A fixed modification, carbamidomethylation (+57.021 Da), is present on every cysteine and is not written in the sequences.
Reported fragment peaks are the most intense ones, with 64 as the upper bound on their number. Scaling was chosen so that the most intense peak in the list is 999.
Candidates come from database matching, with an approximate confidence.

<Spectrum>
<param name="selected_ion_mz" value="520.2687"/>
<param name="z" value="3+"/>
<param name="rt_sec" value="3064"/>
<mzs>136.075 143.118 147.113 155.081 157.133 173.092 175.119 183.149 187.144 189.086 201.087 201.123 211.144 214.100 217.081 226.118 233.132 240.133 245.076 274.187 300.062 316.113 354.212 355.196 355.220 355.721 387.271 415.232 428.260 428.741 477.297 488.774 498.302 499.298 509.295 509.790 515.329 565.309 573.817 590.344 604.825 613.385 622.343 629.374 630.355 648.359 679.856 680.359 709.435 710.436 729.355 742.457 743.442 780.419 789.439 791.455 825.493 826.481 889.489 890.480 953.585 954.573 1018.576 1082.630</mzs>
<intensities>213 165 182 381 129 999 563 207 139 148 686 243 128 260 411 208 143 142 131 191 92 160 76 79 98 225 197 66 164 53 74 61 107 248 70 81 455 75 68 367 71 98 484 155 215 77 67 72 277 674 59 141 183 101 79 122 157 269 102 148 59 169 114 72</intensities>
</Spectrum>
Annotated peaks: 173.092 -> a2; 201.087 -> b2; 175.119 -> y1; 622.343 -> y10(2+); 515.329 -> y4; 590.344 -> y10-64(2+); 387.271 -> y3; 274.187 -> y2; 316.113 -> b3; 825.493 -> y7-64; 629.374 -> y5; 742.457 -> y6; 498.302 -> y4-17; 889.489 -> y7; 355.196 -> internal-PEK; 565.309 -> y9-17(2+); 477.297 -> y8-64(2+); 680.359 -> y11(2+) 13C; 1082.630 -> y9-64; 509.295 -> y8(2+); 573.817 -> y9(2+); 679.856 -> y11(2+); 415.232 -> y10(3+); 729.355 -> internal-PEKM[Oxidation]LN; 953.585 -> y8-64
Call: AEDPEKM[Oxidation]LNQLVR [confident]
Explained intensity: 44%
Backbone bonds with an ion: 11 of 12
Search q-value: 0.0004
Stretches of unproven order: A1-E2

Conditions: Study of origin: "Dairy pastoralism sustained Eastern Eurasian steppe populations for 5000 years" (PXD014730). Ancient dental calculus from individuals at archaeological sites in the Eastern Eurasian steppe was analysed by shotgun proteomics to detect dietary milk proteins. The aim was to date the onset of ruminant and horse dairying across about 5000 years. The sample: organism: Homo sapiens (ancient); material: dental calculus; extract: demineralized, SP3 protein extraction. The proteins had been digested by trypsin. These spectra were measured on Q Exactive.